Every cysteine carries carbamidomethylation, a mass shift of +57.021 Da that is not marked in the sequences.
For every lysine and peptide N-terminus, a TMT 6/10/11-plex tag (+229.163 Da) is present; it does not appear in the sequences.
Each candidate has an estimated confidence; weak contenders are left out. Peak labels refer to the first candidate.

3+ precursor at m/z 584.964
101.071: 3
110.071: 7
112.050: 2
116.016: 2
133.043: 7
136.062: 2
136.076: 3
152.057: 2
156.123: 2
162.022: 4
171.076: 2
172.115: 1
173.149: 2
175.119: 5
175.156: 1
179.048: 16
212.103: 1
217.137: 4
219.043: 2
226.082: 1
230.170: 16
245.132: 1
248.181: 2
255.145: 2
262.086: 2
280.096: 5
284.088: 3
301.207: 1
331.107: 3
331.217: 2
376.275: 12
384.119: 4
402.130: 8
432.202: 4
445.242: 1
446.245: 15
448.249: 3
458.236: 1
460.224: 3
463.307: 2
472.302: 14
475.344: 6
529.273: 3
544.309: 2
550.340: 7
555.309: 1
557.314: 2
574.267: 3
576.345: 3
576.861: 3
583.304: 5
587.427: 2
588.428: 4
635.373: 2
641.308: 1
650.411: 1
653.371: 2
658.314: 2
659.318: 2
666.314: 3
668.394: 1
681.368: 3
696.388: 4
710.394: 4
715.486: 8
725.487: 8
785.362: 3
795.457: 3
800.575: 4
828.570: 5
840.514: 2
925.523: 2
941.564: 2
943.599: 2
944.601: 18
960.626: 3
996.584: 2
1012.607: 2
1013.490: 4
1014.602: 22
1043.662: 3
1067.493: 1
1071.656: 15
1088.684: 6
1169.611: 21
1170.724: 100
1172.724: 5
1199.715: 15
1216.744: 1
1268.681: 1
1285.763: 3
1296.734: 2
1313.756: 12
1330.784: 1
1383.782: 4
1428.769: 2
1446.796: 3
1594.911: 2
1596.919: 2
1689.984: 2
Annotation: 179.048 y1, 280.096 y2, 587.427 b1, 715.486 b2, 828.570 b3, 943.599 b4, 472.302 b4++, 1071.656 b5, 1199.715 b6, 1313.756 b7, 262.086 y2-H2O, 1296.734 b7-NH3, 800.575 a3, 1043.662 a5, 1285.763 a7, 101.071 imm. Q, 133.043 imm. C(cam), 230.170 cleaved tag
Proposed peptide: KQIDQQNCTC (confident)
Chemical formula: C65[13C]8H123N19[15N]2O24S2 | Calculated monoisotopic mass: 1751.8700 Da | Explained intensity: 25% | Source protein: Kelch-like ECH-associated protein 1 (KEAP1, Q14145) | Residues: 615-624 | Species: Homo sapiens | Residues whose order the peaks leave open: none

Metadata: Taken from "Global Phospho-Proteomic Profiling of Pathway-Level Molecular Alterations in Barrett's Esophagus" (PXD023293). Sample: Homo sapiens. Sample details: material: esophageal biopsy; multiplexed: Barrett's esophagus, paired adjacent normal and non-Barrett's control biopsies. Enzymatic digestion was performed using trypsin. The spectra were recorded on Q Exactive HF-X. Peaks come from MaxQuant's processed lists, in which most multiply charged fragments are given as 1+.